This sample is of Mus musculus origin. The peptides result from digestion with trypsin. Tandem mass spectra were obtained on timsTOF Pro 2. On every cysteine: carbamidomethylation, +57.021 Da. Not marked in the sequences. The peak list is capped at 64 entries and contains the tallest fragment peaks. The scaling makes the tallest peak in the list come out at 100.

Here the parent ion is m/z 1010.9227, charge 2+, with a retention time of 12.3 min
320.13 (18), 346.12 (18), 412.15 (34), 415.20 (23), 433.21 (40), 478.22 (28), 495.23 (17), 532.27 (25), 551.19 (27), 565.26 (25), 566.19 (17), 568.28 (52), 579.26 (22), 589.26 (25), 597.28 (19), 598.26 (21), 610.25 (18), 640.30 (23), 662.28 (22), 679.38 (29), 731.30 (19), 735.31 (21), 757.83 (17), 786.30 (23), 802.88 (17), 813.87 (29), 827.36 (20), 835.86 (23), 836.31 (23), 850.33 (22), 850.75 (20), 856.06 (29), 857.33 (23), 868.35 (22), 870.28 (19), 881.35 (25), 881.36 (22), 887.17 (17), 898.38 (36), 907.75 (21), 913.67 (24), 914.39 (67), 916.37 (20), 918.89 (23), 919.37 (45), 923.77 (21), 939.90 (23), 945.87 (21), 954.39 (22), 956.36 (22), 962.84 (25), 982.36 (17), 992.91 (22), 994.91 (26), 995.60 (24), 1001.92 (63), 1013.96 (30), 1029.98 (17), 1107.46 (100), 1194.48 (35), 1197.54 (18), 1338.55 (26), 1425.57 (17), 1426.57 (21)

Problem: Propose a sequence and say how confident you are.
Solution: LATM[+15.9949]YSSGSPEGGSDSSESR
Certainty: 99%

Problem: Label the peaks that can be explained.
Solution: int. ATM[+15.9949] 320.13, b4-H2O 415.20, b4 433.21, y4 478.22, y5 565.26, y6-H2O 662.28, y16-NH3++ 786.30, b8 827.36, y17++ 868.35, y9 881.36, b9 914.39, y19-NH3++ 945.87, y19++ 954.39, p-H2O++ 1001.92, y11 1107.46, y12 1194.48, y14 1338.55, y15 1425.57, y15 isotope 1426.57